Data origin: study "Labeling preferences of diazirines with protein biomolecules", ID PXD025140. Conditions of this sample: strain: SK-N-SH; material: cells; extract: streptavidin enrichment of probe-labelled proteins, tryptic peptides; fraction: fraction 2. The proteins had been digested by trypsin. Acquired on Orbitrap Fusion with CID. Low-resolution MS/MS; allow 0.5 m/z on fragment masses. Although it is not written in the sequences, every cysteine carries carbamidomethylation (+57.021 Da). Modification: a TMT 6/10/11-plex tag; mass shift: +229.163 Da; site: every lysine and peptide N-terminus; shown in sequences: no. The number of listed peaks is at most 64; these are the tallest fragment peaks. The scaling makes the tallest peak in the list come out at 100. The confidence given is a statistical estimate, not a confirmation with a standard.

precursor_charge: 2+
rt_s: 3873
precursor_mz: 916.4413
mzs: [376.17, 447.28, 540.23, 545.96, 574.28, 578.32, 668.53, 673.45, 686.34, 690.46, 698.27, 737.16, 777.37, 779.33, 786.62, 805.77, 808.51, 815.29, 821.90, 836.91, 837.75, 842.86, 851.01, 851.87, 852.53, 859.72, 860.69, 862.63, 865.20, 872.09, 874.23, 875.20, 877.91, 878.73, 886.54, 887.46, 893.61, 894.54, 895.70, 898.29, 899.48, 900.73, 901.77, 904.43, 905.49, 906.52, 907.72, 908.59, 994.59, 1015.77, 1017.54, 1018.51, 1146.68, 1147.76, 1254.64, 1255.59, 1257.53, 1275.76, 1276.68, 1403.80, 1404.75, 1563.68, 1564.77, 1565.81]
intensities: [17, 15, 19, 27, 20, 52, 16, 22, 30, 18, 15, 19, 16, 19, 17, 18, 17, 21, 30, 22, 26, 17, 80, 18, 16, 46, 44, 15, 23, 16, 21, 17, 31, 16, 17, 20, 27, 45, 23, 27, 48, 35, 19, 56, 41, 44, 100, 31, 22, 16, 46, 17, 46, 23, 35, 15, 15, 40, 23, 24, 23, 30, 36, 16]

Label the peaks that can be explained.
b2-NH3 (447.28), y4-NH3 (540.23), b3 (578.32), y5 (686.34), y6 (815.29), b12++ (851.01), b6-H2O (886.54), b6-NH3 (887.46), b6 (904.43), b6 13C (905.49), precursor-H2O++ (907.72), b7 (1017.54), b7 13C (1018.51), b8 (1146.68), b8 13C (1147.76), y10 (1254.64), y10 13C (1255.59), b9 (1275.76), b9 13C (1276.68), b10 (1403.80), b10 13C (1404.75), b11 (1563.68), b11 13C (1564.77)

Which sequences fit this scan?
#1 SFNPTQLEEQCHI	almost certain, 99%

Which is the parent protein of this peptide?
Beta-lactoglobulin (LGB, P02754, Bos taurus), residues 166 to 178.

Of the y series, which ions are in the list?
y5, y6 and y10.

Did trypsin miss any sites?
There are none.

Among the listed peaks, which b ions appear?
b3, b6, b7, b8, b9, b10, b11 and b12.